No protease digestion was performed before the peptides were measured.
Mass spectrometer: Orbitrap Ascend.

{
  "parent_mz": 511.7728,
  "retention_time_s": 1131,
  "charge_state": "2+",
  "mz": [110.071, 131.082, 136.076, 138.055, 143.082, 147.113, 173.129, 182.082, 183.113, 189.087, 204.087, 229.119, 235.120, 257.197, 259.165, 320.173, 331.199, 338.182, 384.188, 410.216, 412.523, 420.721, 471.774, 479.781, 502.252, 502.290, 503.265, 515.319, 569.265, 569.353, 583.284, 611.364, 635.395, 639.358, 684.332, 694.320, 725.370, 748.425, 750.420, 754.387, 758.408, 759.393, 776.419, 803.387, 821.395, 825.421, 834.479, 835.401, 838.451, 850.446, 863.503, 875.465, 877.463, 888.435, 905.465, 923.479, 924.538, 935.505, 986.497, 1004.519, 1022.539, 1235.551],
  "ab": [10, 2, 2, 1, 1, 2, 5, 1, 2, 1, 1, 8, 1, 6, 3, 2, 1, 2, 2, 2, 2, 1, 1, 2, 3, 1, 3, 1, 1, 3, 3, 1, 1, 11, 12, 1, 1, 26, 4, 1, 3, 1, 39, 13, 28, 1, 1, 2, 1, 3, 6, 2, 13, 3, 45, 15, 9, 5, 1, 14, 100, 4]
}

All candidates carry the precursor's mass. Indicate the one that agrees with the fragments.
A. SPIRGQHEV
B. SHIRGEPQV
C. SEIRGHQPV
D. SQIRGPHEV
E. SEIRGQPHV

A.

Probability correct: 99%
Annotation: y3 +HEV = 384.188; y5 +GQ = 569.265; y6 +R = 725.370; y7 +I = 838.451; y8 +P = 935.505; b6 = 639.358; b7 +H = 776.419; b8 +E = 905.465; y2-H2O = 229.119; b7-H2O = 758.408; b7-NH3 = 759.393; b8-NH3 = 888.435; a6 = 611.364; a7 = 748.425; a8 = 877.463; precursor-NH3 2+ = 503.265; precursor = 1022.539; H immonium = 110.071
Probable second peptide in the scan: SAIDKMTKK/2 at m/z 511.29, with y1 = 147.113; y5 = 635.395; y6 = 750.420; y7 = 863.503; b8 = 875.465